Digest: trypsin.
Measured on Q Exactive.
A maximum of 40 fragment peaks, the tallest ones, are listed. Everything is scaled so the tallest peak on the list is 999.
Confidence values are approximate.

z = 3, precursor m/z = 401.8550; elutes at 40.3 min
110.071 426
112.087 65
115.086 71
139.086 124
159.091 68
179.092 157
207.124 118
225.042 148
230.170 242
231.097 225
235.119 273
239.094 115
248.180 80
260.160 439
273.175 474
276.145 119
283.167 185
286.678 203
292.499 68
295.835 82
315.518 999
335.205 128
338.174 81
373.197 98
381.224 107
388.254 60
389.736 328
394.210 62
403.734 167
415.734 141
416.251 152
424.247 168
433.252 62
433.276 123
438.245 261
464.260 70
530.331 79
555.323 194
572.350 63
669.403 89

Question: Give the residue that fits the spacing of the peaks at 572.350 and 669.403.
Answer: gap=97.053; residue=proline (P); residue mass=97.053

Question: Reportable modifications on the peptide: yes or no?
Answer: Yes, it is modified: a TMT 6/10/11-plex tag on the N-terminus and phosphorylation on S5.

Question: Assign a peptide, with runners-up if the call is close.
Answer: {"[+229.1629]-WRPHS[+79.9663]PD": "98%"}

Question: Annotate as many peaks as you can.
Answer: 110.071 (imm. H), 112.087 (imm. R-NH3), 159.091 (imm. W), 230.170 (tag ion), 231.097 (y2), 286.678 (b2++), 335.205 (b3++), 388.254 (a1), 403.734 (b4++), 416.251 (b1), 438.245 (b5-H3PO4++), 555.323 (b2-NH3), 572.350 (b2), 669.403 (b3)

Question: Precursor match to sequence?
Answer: From the calculated m/z, 401.8552, an error of -0.4 ppm follows.

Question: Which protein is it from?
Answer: GRB10-interacting GYF protein 2 (GIGYF2, Q6Y7W6), residues 232 to 238.